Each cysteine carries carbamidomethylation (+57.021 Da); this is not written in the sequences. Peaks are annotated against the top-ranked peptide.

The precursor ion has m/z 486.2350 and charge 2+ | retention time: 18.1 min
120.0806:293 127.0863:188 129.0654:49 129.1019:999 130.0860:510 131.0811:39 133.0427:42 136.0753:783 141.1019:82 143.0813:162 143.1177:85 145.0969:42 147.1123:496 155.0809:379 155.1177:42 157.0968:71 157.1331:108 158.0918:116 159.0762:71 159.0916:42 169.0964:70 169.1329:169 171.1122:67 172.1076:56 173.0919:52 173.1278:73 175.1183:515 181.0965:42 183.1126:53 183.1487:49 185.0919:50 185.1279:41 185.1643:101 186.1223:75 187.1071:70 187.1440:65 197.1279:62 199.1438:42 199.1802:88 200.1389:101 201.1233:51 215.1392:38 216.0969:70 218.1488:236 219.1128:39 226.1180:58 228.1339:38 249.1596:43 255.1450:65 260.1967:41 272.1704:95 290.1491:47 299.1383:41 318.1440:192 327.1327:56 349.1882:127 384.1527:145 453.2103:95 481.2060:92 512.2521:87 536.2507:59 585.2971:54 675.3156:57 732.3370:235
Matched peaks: 120.0806 = imm. F, 129.1019 = y(1)-H2O, 130.0860 = y(1)-NH3, 136.0753 = imm. Y, 143.0813 = b(2), 147.1123 = y(1), 200.1389 = y(2)-H2O, 201.1233 = y(2)-NH3, 218.1488 = y(2), 226.1180 = int(APG), 318.1440 = int(PGY), 512.2521 = y(4), 675.3156 = y(5), 732.3370 = y(6)
Peptide matches:
1. AAPGYFM[Oxidation]AK 0.99
Molecular formula: C45H66N10O12S; Calculated mass: 970.4582 Da; Precursor error: -2.9 ppm; Backbone bonds with an ion: 6 of 8; Precursor neutral mass: 970.455 Da

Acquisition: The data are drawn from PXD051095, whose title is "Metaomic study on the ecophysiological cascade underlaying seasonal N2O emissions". Conditions of this sample: organism: wastewater treatment plant microbial community; extract: total protein, tryptic peptides. The digestion used trypsin. Fragment spectra were generated by HCD and measured on Q Exactive Plus.